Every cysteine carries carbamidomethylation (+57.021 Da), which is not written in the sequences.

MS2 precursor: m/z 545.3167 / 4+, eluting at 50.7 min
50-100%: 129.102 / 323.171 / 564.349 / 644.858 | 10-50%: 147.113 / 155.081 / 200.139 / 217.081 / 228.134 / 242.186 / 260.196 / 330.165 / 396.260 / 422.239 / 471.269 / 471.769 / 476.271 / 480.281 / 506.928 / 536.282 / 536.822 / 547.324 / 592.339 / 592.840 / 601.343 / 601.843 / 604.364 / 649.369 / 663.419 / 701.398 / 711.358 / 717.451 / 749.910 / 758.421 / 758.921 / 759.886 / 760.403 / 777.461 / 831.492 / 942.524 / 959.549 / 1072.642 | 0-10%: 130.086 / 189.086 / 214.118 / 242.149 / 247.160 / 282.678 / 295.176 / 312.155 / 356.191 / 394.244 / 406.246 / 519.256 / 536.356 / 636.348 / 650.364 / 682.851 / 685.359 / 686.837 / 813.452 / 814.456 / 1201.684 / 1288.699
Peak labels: y1 +K (147.113), y2 +L (260.196), y4 +SE (476.271), y5 +K (604.364), y6 +I (717.451), y7 +N (831.492), y8 +Q (959.549), y8(2+) (480.281), y9 +I (1072.642), y9(2+) (536.822), y10 +E (1201.684), y10(2+) (601.343), y11 +S (1288.699), y11(2+) (644.858), y12(2+) +L (701.398), y13(2+) +N (758.421), b2 +KL (242.186), b4 +PG (396.260), b5(2+) +P (247.160), b6 +A (564.349), b6(2+) (282.678), b7 +V (663.419), b8 +N (777.461), y1-H2O (129.102), y1-NH3 (130.086), y8-NH3 (942.524), y8-H2O(2+) (471.269), y8-NH3(2+) (471.769), y10-H2O(2+) (592.339), y11-NH3(2+) (636.348), y13-NH3(2+) (749.910), b6-NH3 (547.324), b12-NH3(2+) (601.843), a6 (536.356), internal-PG (155.081), internal-SE-CO (189.086), internal-NL-CO (200.139), internal-VN (214.118), internal-SE (217.081), internal-NL (228.134), internal-IQ (242.149), internal-LSE-H2O (312.155), internal-PGPA (323.171), internal-LSE (330.165), internal-IQN (356.191), internal-PGPAV (422.239), internal-PGPAVN (536.282), y10-H2O(2+) 13C (592.840), y13(2+) 13C (758.921)
Leading candidate: KLPGPAVNLSEIQNIKSELK
Certainty: 0.99
Also possible: none
Modifications: none
Formula: C97H168N26O30
Monoisotopic mass: 2177.2420 Da
Bond coverage: 16 of 19
Protein: Small muscular protein (SMPX, Q9UHP9)
Protein's organism: Homo sapiens
Neutral mass: 2177.238 Da
Order not fixed by the main ion series: K1-L2, P3-G4, S17-E18

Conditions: The sample under study is from Homo sapiens. Proteolytic enzyme: trypsin. Frag. method: HCD.